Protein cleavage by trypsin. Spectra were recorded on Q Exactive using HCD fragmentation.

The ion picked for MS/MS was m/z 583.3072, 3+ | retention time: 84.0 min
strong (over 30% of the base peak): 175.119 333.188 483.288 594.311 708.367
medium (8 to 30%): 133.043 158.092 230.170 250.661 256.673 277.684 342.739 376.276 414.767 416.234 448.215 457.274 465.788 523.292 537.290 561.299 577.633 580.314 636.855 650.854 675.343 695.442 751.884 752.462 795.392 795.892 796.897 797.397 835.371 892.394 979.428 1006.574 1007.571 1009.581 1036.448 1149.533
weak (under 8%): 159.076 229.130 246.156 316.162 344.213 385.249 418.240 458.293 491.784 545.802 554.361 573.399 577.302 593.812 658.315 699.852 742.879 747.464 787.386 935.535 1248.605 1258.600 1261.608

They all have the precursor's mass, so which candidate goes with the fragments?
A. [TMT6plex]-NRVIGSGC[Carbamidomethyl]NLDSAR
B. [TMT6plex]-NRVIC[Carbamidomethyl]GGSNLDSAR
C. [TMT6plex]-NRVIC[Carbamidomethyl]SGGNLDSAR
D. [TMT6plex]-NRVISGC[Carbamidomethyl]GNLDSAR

A, i.e. [TMT6plex]-NRVIGSGC[Carbamidomethyl]NLDSAR.

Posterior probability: 0.99
Fragment assignments:
- C(cam) immonium, 133.04
- y1-NH3, 158.09
- int SA, 159.08
- y1, 175.12
- y2-NH3, 229.13
- whole tag, 230.17
- y2, 246.16
- b2^2+, 250.66
- y3-NH3, 316.16
- y3, 333.19
- b1, 344.21
- b5^2+, 385.25
- y4, 448.22
- b7^2+, 457.27
- b2-NH3, 483.29
- b8^2+, 537.29
- y5, 561.30
- p-H2O^3+, 577.30
- p-NH3^3+, 577.63
- b9^2+, 594.31
- b10^2+, 650.85
- y6-NH3, 658.32
- y6, 675.34
- b4-NH3, 695.44
- b11-NH3^2+, 699.85
- b11^2+, 708.37
- b12-H2O^2+, 742.88
- b12^2+, 751.88
- b5-NH3, 752.46
- y7, 835.37
- y8, 892.39
- y9, 979.43
- y10, 1036.45
- y11, 1149.53
- y12, 1248.61